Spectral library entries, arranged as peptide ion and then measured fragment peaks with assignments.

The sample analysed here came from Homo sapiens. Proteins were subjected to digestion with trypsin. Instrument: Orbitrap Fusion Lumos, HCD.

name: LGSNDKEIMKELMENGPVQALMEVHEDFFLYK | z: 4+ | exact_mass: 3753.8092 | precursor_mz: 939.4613
- 169.1333 | 274
- 175.1187 | 230
- 178.2393 | 605
- 178.2443 | 962
- 201.1229 | 239
- 310.1758 | 961 y(2)
- 423.2598 | 285 y(3)
- 436.2187 | 424
- 487.2144 | 280 b(5)
- 502.2699 | 244 internal KEIM
- 549.7658 | 366 y(8)^2
- 550.2670 | 386 y(8)^2 iso1
- 599.2996 | 220 y(9)^2
- 614.3045 | 241 b(11)-H2O^2
- 623.3103 | 564 b(11)^2
- 679.8525 | 411 b(12)^2
- 717.3956 | 295 y(5)
- 729.3585 | 239
- 744.3511 | 329 b(7)
- 809.8940 | 282 b(14)^2
- 821.9023 | 241
- 857.4347 | 636 b(8)
- 885.9318 | 324
- 891.4400 | 277
- 895.4253 | 362 b(16)^2
- 935.4562 | 684
- 935.7048 | 504
- 961.4648 | 566 y(7)
- 983.4912 | 416 y(16)^2
- 983.9926 | 638 y(16)^2 iso1
- 988.4758 | 742 b(9)
- 993.9866 | 290
- 1012.0011 | 549 y(17)^2
- 1013.8119 | 355
- 1058.0177 | 396
- 1061.0049 | 294
- 1069.0229 | 436 y(18)^2
- 1069.5227 | 726 y(18)^2 iso1
- 1083.6663 | 303
- 1085.0231 | 234
- 1093.0331 | 266 b(20)^2
- 1093.5333 | 586 b(20)^2 iso1
- 1098.5239 | 1000 y(8)
- 1102.5278 | 229
- 1111.8575 | 251
- 1129.5654 | 234
- 1133.5438 | 363 y(19)^2
- 1146.0901 | 433
- 1150.0751 | 359
- 1197.5918 | 466 y(9)
- 1199.5659 | 543
- 1231.1423 | 241
- 1258.6133 | 245
- 1259.6165 | 302
- 1326.6335 | 436 y(10)
- 1327.6372 | 480 y(10) iso1
- 1329.6487 | 273
- 1330.6523 | 325
- 1457.6743 | 605 y(11)
- 1458.6775 | 663 y(11) iso1
- 1570.7552 | 278 y(12)
- 1571.7614 | 348 y(12) iso1
- 1641.7949 | 328 y(13)
- 1642.7985 | 460 y(13) iso1
Confidence: 0.99